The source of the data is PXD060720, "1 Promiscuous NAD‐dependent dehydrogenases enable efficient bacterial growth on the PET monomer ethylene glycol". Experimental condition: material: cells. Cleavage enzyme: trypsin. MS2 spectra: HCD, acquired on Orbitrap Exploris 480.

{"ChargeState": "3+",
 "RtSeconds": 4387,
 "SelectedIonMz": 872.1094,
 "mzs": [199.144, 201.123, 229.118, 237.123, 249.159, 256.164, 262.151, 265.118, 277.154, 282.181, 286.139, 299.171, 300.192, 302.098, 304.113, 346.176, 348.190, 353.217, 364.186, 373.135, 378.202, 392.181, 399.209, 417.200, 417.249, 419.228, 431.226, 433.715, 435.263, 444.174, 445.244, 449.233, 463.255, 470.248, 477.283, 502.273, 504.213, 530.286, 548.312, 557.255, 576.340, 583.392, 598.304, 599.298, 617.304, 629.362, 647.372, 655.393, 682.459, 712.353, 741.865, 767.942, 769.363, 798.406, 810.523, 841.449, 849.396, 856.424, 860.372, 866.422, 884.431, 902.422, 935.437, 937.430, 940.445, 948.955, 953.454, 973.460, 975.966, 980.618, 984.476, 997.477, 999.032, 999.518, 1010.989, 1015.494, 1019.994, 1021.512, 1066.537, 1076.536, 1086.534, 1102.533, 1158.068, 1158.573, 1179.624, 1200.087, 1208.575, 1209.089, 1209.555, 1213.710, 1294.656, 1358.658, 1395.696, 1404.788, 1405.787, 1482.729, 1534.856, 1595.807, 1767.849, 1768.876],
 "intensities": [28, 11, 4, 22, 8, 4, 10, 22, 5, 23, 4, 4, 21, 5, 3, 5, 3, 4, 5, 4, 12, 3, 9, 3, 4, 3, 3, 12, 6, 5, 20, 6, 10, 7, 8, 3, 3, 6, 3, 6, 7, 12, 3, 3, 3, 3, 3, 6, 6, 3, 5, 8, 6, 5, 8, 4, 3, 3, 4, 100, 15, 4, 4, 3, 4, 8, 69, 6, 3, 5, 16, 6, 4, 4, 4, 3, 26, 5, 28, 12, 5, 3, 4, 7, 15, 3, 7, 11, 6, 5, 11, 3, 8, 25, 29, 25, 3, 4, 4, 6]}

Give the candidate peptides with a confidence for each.
VVTYIAAEGDISTDLLSPGNQAHSR
Est. probability: 99%
Next best: none found

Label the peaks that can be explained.
866.422 → y8
953.454 → y9
199.144 → b2
1066.537 → y10
1019.994 → y20²⁺
1482.729 → y14
282.181 → b3-H2O
237.123 → int. TY-CO
265.118 → int. TY
300.192 → b3
445.244 → b4-H2O
984.476 → y19²⁺
1179.624 → y11
884.431 → y17²⁺
1076.536 → y21²⁺
433.715 → y8²⁺
378.202 → int. TYI
201.123 → int. VT
1294.656 → y12
463.255 → b4
262.151 → y2
399.209 → y3
1395.696 → y13
948.955 → y18²⁺
249.159 → int. YI-CO
1158.573 → y22²⁺ M+1
1208.575 → y23²⁺
576.340 → b5
470.248 → y4
435.263 → a4
769.363 → y7
798.406 → y15²⁺
741.865 → y14²⁺
346.176 → int. VTY-H2O
277.154 → int. YI
302.098 → int. EGD
364.186 → int. VTY
286.139 → int. GDI
1158.068 → y22²⁺
1010.989 → y20-H2O²⁺
1595.807 → y15
1767.849 → y17
229.118 → int. DI
935.437 → y9-H2O
940.445 → y18-NH3²⁺
256.164 → int. IAA
373.135 → int. AEGD
417.200 → int. DIST
647.372 → b6
419.228 → int. YIAA
629.362 → b6-H2O
1200.087 → y23-NH3²⁺
975.966 → y19-NH3²⁺
348.190 → int. YIA
598.304 → y5
849.396 → y8-NH3
712.353 → y6
304.113 → int. STD

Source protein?
Aconitase (Pden_4567, A1BAT6), residues 174 to 198.